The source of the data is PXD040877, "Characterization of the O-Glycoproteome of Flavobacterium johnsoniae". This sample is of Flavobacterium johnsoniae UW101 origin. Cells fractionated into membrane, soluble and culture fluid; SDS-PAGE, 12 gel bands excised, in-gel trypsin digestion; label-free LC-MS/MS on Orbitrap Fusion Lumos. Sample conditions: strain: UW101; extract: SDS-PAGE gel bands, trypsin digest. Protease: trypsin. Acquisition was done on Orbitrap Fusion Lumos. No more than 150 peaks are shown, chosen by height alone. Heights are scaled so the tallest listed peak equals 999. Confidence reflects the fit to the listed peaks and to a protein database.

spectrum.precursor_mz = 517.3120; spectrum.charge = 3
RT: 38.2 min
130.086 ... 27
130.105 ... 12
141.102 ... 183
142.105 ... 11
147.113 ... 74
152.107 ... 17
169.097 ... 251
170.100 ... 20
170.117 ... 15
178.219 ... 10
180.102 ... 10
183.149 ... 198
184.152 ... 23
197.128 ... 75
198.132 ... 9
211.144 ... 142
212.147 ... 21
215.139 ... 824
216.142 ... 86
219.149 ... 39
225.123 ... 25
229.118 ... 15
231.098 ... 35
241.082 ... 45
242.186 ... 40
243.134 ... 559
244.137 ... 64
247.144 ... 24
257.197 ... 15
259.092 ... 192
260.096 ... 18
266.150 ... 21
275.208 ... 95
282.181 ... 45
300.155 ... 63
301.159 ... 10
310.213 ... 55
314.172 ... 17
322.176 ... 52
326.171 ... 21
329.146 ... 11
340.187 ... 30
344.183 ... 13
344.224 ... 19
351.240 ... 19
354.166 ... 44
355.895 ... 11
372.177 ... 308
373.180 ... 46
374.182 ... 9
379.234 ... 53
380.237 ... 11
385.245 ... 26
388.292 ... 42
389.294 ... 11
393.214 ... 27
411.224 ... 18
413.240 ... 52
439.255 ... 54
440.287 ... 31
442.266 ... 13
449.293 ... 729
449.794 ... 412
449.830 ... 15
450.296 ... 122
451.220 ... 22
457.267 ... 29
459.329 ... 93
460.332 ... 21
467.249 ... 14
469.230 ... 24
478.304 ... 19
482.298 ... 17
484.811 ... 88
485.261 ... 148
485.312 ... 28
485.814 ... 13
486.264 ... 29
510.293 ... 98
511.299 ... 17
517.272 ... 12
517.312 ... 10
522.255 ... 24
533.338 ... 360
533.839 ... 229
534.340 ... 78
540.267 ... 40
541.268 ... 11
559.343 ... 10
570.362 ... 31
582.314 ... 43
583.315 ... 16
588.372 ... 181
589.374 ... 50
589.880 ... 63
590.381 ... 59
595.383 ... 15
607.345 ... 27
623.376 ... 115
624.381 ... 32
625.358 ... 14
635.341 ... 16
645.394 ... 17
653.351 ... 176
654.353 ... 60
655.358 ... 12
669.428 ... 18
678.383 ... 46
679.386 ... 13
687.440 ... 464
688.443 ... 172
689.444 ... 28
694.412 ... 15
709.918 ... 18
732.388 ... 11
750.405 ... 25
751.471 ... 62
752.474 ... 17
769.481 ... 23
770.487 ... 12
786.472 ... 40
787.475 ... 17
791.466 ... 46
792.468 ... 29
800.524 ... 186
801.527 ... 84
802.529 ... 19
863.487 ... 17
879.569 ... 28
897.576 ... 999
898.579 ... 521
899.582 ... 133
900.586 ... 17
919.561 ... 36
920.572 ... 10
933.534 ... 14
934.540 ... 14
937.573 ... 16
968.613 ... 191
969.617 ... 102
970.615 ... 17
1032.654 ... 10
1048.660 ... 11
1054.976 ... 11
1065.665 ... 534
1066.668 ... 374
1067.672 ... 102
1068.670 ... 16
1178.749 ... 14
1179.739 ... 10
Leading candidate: LEELPAPIVEALKK
Conf.: very high
Runners-up: nothing close
Modifications: none
Molecular formula: C72H124N16O21
Theoretical neutral mass: 1548.9127 Da
Protein: DUF2874 domain containing protein (Fjoh_0643, A5FM86)
Position in protein: 43-56
Observed mass: 1548.914 Da
Marked peaks: 147.113 y1, 275.208 y2, 388.292 y3, 459.329 y4, 588.372 y5, 687.440 y6, 344.224 y6++, 800.524 y7, 897.576 y8, 449.293 y8++, 968.613 y9, 484.811 y9++, 1065.665 y10, 533.338 y10++, 1178.749 y11, 589.880 y11++, 243.134 b2, 372.177 b3, 485.261 b4, 582.314 b5, 653.351 b6, 750.405 b7, 863.487 b8, 130.086 y1-NH3, 257.197 y2-H2O, 570.362 y5-H2O, 669.428 y6-H2O, 879.569 y8-H2O, 440.287 y8-H2O++, 645.394 y12-H2O++, 709.918 y13-H2O++, 225.123 b2-H2O, 354.166 b3-H2O, 467.249 b4-H2O, 635.341 b6-H2O, 732.388 b7-H2O, 215.139 a2, 344.183 a3, 457.267 a4, 625.358 a6, 517.312 precursor+++, 141.102 internal PA-CO, 169.097 internal PA, 183.149 internal LP-CO, 211.144 internal LP, 229.118 internal VE, 231.098 internal EE-CO, 241.082 internal EE-H2O, 242.186 internal LK, 259.092 internal EE, 266.150 internal PAP, 282.181 internal LPA, 300.155 internal VEA, 310.213 internal PIV, 314.172 internal EAL, 322.176 internal ELP-H2O, 340.187 internal ELP, 379.234 internal LPAP, 411.224 internal ELPA, 413.240 internal IVEA, 439.255 internal PIVE, 442.266 internal EALK, 469.230 internal EELP, 478.304 internal PAPIV, 510.293 internal PIVEA, 607.345 internal PAPIVE, 623.376 internal PIVEAL, 142.105 internal PA-CO isotope, 170.100 internal PA isotope, 184.152 internal LP-CO isotope, 212.147 internal LP isotope, 216.142 a2 isotope, 244.137 b2 isotope, 260.096 internal EE isotope, 301.159 internal VEA isotope, 373.180 b3 isotope, 374.182 b3 2nd isotope, 380.237 internal LPAP isotope, 389.294 y3 isotope, 449.794 y8++ isotope, 450.296 y8++ 2nd isotope, 460.332 y4 isotope, 485.312 y9++ isotope, 485.814 y9++ 2nd isotope, 486.264 b4 isotope, 511.299 internal PIVEA isotope, 533.839 y10++ isotope, 534.340 y10++ 2nd isotope, 583.315 b5 isotope, 589.374 y5 isotope, 590.381 y11++ isotope, 624.381 internal PIVEAL isotope, 654.353 b6 isotope, 655.358 b6 2nd isotope, 688.443 y6 isotope, 689.444 y6 2nd isotope, 801.527 y7 isotope, 802.529 y7 2nd isotope, 898.579 y8 isotope, 899.582 y8 2nd isotope, 900.586 y8 3rd isotope, 969.617 y9 isotope, 970.615 y9 2nd isotope, 1066.668 y10 isotope, 1067.672 y10 2nd isotope, 1068.670 y10 3rd isotope